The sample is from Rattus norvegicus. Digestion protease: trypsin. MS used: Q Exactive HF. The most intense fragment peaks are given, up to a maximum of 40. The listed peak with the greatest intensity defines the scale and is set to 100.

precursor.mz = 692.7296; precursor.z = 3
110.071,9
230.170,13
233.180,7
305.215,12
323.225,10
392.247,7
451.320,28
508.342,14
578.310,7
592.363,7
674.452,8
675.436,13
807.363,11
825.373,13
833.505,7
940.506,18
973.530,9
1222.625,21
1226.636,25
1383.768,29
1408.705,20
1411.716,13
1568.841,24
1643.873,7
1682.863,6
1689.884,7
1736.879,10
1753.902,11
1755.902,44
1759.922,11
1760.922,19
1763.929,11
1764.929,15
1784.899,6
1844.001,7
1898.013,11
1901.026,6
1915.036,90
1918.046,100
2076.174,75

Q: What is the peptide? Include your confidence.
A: {"(tmtpro)-SVTLQFRPGYDGK(tmtpro)": "near certain, 99%"}

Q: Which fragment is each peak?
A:
305.215 → whole tag
392.247 → b1
451.320 → y1
508.342 → y2
592.363 → b3
833.505 → b5
940.506 → y6
1568.841 → b11
2076.174 → parent

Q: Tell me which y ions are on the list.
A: y1, y2 and y6.

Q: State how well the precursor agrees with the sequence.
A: The computed m/z is 692.7293; the error is therefore +0.4 ppm.